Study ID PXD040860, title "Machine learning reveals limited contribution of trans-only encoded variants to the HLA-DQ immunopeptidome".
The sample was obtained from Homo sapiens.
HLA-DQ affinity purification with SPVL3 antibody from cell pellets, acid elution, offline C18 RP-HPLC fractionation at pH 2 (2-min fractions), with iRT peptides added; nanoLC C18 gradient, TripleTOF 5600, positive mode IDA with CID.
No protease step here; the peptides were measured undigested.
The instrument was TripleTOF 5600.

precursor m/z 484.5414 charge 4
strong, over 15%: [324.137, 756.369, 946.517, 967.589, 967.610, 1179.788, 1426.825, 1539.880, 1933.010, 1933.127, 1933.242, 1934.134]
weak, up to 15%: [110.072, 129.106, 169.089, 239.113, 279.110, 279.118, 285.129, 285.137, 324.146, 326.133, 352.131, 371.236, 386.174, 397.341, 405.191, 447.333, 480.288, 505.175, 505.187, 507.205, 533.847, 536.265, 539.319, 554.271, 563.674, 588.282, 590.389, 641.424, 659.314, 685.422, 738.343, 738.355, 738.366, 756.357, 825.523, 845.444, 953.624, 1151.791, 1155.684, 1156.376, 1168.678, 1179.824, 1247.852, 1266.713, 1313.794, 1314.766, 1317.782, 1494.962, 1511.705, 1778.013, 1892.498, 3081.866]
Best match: KKAVELGVKLLPAFHTPS (prob. 0.99)
Precursor mass error: +0.6 ppm; Cleavages seen: 9 of 17; Protein's organism: Homo sapiens; Observed mass: 1934.136 Da
Fragment matches: 588.282 y_5; 659.314 y_6; 756.369 y_7; 1266.713 y_12; 129.106 b_2++; 825.523 b_8; 953.624 b_9; 533.847 b_10++; 1179.788 b_11; 590.389 b_11++; 1494.962 b_14; 738.355 y_7-H2O; 539.319 b_5-NH3; 1151.791 a_11; 480.288 parent-NH3++++; 110.072 Imm-H